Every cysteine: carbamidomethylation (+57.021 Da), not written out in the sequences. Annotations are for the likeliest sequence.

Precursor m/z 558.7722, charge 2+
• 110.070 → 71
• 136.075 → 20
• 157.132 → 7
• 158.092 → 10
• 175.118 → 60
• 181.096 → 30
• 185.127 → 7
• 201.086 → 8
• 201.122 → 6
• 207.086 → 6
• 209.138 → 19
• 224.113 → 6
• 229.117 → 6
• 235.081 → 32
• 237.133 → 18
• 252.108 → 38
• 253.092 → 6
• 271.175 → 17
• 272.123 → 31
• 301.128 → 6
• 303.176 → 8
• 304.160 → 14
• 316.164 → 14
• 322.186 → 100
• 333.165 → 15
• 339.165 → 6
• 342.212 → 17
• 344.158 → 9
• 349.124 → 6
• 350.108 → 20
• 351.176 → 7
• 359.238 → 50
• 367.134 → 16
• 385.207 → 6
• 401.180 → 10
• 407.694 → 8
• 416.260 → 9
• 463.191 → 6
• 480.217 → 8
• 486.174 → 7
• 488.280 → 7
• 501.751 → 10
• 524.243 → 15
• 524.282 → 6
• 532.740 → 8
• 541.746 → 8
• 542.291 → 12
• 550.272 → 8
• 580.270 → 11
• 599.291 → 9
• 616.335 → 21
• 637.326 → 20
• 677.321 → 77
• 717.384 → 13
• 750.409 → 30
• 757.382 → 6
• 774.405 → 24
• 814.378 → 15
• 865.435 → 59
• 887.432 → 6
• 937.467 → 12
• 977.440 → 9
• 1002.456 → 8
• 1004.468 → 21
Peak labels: y(1)+ (175.118), y(2)+ (322.186), y(4)+ (524.243), y(5)+ (637.326), y(6)+ (750.409), y(7)+ (865.435), y(8)++ (501.751), b(2)+ (252.108), b(3)+ (367.134), b(4)+ (480.217), y(1)-NH3+ (158.092), b(2)-NH3+ (235.081), b(3)-H2O+ (349.124), b(3)-NH3+ (350.108), b(4)-NH3+ (463.191), a(2)+ (224.113), internal LS (201.122), internal DL (229.117), internal HD (253.092), imm H (110.070)
Suggested sequence: NHDLLSDFR (0.99)
Monoisotopic mass: 1115.5360 Da; Error: -5.5 ppm; Matched intensity: 45%; Bonds covered: 7 of 8; From protein: Uncharacterized protein (Fjoh_4679, A5FAU5); Order not fixed by the main ion series: S6-D7

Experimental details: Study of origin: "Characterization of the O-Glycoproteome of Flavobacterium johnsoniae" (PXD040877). Species sampled: Flavobacterium johnsoniae UW101. Experimental condition: strain: UW101; material: soluble fraction; extract: SDS-PAGE gel bands, trypsin digest. The protein sample was treated with trypsin for digestion. Instrument of acquisition: Orbitrap Fusion Lumos.